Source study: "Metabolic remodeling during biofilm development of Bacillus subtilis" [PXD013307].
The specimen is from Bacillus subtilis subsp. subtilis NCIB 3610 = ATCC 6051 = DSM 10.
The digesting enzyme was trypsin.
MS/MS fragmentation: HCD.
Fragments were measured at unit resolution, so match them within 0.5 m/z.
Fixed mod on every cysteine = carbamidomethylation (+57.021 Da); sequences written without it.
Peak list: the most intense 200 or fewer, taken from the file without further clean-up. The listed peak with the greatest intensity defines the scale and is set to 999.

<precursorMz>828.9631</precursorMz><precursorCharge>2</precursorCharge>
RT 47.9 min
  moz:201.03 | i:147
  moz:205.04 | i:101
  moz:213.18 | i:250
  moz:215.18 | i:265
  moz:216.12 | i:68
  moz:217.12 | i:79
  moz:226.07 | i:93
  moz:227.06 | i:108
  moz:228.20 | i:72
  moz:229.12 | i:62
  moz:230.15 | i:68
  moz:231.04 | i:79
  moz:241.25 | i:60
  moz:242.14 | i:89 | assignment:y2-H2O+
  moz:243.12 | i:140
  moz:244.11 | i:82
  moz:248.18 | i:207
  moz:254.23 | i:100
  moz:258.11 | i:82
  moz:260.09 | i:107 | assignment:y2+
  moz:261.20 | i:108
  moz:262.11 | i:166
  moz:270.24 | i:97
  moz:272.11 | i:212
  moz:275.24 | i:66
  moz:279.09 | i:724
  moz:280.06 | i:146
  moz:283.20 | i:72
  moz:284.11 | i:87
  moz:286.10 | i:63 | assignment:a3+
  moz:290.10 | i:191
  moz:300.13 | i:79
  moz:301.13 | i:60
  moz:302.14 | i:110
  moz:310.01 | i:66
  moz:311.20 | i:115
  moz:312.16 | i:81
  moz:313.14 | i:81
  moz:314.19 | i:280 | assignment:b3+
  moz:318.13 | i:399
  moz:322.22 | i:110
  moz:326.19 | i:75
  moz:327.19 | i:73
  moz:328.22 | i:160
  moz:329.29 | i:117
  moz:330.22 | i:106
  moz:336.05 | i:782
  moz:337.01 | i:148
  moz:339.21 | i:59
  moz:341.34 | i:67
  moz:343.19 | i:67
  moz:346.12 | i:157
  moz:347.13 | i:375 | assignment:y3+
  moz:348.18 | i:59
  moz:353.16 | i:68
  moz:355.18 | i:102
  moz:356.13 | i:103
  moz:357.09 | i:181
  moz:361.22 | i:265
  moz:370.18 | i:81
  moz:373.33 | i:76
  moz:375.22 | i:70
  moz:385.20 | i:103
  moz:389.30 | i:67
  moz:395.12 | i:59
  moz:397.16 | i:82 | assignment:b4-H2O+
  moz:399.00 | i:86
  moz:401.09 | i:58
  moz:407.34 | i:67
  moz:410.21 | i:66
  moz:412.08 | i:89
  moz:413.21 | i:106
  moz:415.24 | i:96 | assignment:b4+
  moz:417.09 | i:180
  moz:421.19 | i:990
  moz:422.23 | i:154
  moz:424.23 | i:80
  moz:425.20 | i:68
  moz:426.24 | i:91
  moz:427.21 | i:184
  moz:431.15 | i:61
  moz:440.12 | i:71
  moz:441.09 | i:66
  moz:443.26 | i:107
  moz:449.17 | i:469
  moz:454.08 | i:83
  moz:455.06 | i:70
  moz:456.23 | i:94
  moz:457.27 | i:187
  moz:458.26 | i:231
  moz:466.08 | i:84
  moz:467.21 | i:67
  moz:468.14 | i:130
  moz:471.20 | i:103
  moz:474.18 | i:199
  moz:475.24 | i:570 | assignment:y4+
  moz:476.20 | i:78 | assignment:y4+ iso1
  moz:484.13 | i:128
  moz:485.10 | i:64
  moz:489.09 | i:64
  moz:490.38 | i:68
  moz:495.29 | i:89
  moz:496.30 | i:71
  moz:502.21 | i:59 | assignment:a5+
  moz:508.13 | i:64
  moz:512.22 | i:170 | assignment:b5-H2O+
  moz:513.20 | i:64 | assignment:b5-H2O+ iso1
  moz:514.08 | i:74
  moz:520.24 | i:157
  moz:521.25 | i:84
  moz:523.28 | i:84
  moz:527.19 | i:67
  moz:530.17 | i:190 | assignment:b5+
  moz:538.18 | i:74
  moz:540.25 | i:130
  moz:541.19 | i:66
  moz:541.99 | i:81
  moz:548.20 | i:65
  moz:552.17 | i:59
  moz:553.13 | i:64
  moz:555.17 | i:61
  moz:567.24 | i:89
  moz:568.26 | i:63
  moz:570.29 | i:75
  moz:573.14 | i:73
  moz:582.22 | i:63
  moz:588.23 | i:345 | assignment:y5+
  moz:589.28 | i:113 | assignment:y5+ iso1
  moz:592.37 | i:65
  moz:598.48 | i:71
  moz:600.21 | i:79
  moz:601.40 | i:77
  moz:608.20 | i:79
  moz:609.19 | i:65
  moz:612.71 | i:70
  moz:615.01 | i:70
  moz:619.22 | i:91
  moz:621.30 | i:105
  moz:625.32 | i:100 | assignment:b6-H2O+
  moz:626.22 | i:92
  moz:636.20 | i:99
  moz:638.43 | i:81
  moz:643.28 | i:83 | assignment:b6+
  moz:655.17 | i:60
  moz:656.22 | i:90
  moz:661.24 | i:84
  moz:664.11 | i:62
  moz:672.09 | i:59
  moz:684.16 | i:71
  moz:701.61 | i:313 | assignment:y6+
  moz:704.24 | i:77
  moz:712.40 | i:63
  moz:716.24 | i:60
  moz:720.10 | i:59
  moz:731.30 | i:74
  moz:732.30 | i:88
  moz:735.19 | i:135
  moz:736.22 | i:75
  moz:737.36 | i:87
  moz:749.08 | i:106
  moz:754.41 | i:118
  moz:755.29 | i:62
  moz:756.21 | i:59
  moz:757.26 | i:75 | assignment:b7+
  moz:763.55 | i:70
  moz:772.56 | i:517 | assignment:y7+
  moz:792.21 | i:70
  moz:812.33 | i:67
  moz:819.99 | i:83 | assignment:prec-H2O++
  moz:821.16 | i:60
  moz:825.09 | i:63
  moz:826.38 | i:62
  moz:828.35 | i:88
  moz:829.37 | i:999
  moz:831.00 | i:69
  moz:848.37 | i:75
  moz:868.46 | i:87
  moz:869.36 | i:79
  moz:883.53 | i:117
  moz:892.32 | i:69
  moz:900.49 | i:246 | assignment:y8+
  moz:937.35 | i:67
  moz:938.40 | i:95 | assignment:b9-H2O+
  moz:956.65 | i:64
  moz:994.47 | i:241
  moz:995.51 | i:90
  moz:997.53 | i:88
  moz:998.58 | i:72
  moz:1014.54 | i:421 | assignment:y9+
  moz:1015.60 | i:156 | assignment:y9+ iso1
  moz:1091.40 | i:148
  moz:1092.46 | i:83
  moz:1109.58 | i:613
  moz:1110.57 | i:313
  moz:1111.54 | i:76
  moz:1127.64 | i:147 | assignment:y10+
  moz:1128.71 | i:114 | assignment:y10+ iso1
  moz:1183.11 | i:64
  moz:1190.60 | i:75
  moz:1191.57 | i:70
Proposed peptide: LAETDLNQALIQSIK
Assignment confidence: 99%
Other possibilities: none close
Elemental formula: C72H125N19O25 | Calculated mass: 1655.9094 Da | Mass error: +1.4 ppm | Bond coverage: 11 of 14 | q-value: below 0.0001 | Observed mass: 1655.912 Da | Residues whose order the peaks leave open: L1-E3, I14-K15